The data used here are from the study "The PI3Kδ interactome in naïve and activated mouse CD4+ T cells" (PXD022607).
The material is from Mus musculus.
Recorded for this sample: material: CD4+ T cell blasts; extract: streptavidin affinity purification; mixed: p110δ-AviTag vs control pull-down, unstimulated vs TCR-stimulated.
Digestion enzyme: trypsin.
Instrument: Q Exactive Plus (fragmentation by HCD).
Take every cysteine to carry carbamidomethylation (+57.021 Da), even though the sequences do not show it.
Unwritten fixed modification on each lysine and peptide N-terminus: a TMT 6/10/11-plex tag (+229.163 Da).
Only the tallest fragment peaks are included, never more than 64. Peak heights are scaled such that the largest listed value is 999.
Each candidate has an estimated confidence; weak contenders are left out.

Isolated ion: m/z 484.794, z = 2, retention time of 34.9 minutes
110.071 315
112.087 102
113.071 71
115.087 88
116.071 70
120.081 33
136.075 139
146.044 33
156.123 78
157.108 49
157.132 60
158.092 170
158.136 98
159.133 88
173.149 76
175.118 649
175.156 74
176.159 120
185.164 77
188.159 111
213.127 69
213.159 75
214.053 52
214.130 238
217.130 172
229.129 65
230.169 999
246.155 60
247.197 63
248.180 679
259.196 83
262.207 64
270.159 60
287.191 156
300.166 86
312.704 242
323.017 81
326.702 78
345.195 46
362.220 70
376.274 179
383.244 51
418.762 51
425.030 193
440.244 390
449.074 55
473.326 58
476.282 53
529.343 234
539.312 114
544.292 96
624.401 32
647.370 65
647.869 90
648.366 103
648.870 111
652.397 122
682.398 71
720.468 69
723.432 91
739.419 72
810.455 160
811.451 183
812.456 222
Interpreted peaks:
y1 +R: 175.118
y2 +A: 246.155
y5 +VIA: 529.343
y6 +H(+15.99): 682.398
b1 +G: 287.191
b2 +H(+15.99): 440.244
b3 +V: 539.312
b4 +I: 652.397
b4^2+: 326.702
b5 +A: 723.432
b5^2+: 362.220
y1-H2O: 157.108
y1-NH3: 158.092
y2-NH3: 229.129
y3-NH3: 300.166
a1: 259.196
a4: 624.401
precursor-NH3^2+: 476.282
immonium H: 110.071
immonium R-NH3: 112.087
tag ion: 230.169
Proposed peptides:
- GH(+15.99)VIAAR [90%]
Formula: C39[13C]4H74N13[15N]O11; Explained intensity: 45%; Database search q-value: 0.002; Measured neutral mass: 967.573 Da; Order not shown by the fragments: none